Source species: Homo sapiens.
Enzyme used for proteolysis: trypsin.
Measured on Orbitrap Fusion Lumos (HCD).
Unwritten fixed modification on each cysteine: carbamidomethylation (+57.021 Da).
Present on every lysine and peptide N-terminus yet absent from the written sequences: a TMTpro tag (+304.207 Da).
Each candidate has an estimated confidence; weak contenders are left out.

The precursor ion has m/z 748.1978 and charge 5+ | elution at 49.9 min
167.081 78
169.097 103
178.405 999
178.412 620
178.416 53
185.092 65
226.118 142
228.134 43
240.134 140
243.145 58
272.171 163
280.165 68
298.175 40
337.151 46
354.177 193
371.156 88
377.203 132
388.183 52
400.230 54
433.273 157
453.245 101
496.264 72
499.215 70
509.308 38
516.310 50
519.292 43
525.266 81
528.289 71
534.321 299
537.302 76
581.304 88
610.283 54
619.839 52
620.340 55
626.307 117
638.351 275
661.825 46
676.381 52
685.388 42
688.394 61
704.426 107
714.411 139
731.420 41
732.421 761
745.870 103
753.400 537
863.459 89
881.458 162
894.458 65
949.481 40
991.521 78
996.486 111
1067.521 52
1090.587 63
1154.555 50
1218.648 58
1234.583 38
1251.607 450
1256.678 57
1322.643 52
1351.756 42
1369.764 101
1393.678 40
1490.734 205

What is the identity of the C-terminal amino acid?
That is arginine (R).

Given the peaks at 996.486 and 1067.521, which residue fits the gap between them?
The match is alanine (A): gap 71.035, residue mass 71.037.

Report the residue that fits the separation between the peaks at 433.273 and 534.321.
gap=101.048; residue=threonine (T); residue mass=101.048

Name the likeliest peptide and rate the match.
QTPTPPTTQLPQQVQPSLPAAPSADQPQQQPR
Match confidence: almost certain, 99%
Also possible: none close

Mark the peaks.
y2 +PR 272.171, y3 +Q 400.230, y4 +Q 528.289, y6 +PQ 753.400, y6^2+ 377.203, y7 +Q 881.458, y8 +D 996.486, y9 +A 1067.521, y10 +S 1154.555, y11 +P 1251.607, y11^2+ 626.307, y12 +A 1322.643, y12^2+ 661.825, y13 +A 1393.678, y14 +P 1490.734, y14^2+ 745.870, y17^2+ +PSL 894.458, b1 +Q 433.273, b2 +T 534.321, b4 +PT 732.421, b9 1256.678, b10 +L 1369.764, y11-NH3 1234.583, y18-H2O^2+ 949.481, b2-H2O 516.310, b4-H2O 714.411, b10-H2O 1351.756, a4 704.426, int PS-H2O 167.081, int PA 169.097, int PS 185.092, int PQ 226.118, int QV 228.134, int PAA 240.134, int PSL-H2O 280.165, int PSL 298.175, int PQQ 354.177, int PSAD 371.156, int PQQV 453.245, int PSADQ 499.215, int PPTTQ 525.266, int PSLPAA 537.302, int PQQVQ 581.304, int PPTTQL 638.351

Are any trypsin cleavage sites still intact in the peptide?
Zero.

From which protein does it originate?
Histone acetyltransferase p300 (EP300, Q09472), residues 884 to 915.

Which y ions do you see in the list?
y2, y3, y4, y6, y7, y8, y9, y10, y11, y12, y13, y14 and y17.